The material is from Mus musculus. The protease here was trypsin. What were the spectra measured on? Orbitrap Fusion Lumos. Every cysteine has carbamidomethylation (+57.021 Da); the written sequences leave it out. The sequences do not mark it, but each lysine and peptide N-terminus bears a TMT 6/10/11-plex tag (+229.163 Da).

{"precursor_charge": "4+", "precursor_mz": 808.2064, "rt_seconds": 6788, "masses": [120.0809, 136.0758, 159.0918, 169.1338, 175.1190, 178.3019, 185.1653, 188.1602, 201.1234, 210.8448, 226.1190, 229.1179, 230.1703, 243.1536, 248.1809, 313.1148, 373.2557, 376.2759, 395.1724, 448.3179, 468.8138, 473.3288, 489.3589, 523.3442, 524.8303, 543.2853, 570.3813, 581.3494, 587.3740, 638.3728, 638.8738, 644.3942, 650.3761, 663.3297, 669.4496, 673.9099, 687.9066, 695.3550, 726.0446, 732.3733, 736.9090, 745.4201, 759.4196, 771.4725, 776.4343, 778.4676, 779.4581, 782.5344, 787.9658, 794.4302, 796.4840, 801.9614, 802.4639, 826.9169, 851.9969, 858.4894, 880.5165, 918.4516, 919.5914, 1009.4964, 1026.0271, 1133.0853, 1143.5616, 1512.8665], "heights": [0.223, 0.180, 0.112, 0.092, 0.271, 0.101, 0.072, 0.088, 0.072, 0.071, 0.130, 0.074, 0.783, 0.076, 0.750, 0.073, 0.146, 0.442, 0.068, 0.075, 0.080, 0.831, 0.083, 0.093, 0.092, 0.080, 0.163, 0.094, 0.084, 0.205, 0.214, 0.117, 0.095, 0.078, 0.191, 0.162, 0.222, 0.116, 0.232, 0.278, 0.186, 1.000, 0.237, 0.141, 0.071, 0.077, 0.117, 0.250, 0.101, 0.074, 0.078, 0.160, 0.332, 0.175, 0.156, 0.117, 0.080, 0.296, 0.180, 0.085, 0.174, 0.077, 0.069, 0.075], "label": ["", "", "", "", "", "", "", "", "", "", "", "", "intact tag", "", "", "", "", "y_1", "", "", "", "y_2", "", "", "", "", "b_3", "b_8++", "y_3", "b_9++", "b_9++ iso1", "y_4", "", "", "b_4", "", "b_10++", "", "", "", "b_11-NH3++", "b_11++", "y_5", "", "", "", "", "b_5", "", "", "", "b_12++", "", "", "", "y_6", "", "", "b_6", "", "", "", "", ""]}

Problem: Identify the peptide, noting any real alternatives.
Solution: VLQVLHQNNVDLVNIGGTDIVDGNPK
Posterior probability: 0.99

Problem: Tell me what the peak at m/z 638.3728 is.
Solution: m/z 638.3728 = b_9++; the first 9 residues (VLQVLHQNN), charge 2+.

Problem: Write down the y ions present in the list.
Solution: y1, y2, y3, y4, y5 and y6.

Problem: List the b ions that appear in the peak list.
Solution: b3, b4, b5, b6, b8, b9, b10, b11 and b12.

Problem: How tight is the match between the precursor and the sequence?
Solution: The error is +2.9 ppm relative to the theoretical m/z of 808.2041.